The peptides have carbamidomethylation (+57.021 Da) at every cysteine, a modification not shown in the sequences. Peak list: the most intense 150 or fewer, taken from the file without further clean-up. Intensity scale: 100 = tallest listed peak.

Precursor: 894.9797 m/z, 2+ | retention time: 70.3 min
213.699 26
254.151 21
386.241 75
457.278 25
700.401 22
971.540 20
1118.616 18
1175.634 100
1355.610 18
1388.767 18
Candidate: ASIENVGFGTISGVAPAAK [90%]
Theoretical neutral mass: 1787.9418 Da
Precursor mass error: +1.7 ppm
Intensity explained: 87%
Bonds covered: 7 of 18
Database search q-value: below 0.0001
Observed mass: 1787.945 Da
What each peak is: 386.241 (y4), 457.278 (y5), 700.401 (y8), 971.540 (y11), 1118.616 (y12), 1175.634 (y13), 1388.767 (y15), 254.151 (b3-H2O)

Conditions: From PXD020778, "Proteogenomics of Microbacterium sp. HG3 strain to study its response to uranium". Sampled organism(s): Microbacterium sp. Recorded for this sample: strain: HG3. The digestion used trypsin. The instrument used was Q Exactive HF.